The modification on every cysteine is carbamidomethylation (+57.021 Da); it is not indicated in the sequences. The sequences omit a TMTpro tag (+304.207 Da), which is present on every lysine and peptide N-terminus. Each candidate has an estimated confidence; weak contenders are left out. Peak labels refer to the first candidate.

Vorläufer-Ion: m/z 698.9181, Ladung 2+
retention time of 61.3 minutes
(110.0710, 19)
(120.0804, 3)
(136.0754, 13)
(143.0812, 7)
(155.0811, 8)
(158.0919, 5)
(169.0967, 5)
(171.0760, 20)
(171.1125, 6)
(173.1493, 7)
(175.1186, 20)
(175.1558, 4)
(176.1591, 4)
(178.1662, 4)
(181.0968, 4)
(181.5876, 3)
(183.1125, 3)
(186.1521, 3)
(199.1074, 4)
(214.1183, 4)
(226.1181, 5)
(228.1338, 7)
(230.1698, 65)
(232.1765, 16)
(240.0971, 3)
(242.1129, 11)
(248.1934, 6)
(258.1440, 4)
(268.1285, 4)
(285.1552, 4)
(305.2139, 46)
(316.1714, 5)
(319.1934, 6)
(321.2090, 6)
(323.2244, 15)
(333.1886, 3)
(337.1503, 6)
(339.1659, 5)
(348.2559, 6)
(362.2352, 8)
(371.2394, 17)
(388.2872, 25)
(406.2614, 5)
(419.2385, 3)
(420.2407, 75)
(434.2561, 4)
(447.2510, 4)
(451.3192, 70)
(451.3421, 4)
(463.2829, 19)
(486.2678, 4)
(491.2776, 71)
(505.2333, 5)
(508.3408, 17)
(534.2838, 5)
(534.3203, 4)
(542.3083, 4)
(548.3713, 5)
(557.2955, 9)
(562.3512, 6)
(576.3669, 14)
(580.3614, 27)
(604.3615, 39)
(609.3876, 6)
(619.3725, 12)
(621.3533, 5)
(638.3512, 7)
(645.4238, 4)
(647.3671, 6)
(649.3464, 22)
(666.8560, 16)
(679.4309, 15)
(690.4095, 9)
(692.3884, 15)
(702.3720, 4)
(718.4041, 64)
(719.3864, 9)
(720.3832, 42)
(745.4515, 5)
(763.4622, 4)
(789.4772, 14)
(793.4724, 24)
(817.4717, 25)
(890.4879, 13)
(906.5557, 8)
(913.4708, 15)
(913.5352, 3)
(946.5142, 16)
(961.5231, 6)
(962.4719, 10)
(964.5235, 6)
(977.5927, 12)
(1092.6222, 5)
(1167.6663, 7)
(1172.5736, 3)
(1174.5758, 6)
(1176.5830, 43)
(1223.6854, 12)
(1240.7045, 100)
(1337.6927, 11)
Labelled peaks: [(451.3192, "y1 +K"), (580.3614, "y2 +E"), (679.4309, "y3 +V"), (793.4724, "y4 +N"), (906.5557, "y5 +I"), (977.5927, "y6 +A"), (420.2407, "b1 +D"), (491.2776, "b2 +A"), (604.3615, "b3 +I"), (718.4041, "b4 +N"), (817.4717, "b5 +V"), (946.5142, "b6 +E"), (562.3512, "y2-H2O"), (463.2829, "a2"), (576.3669, "a3"), (789.4772, "a5"), (690.4095, "parent-NH3++"), (305.2139, "tag ion")]
Candidate: DAINVEK (confident, 99%)
Molecular formula: C49[13C]14H107N11[15N]4O19
Error: -0.2 ppm
Cleavages seen: 6 of 6
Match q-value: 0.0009
Precursor neutral mass: 1395.822 Da

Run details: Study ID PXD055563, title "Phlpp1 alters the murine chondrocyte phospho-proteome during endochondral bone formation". Origin (species): Mus musculus. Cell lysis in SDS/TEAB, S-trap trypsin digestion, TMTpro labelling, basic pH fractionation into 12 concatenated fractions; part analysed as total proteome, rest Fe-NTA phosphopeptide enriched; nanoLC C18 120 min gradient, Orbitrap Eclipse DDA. Recorded for this sample: material: chondrocytes; extract: total protein (unenriched); fraction: 12. Digestion was done with trypsin.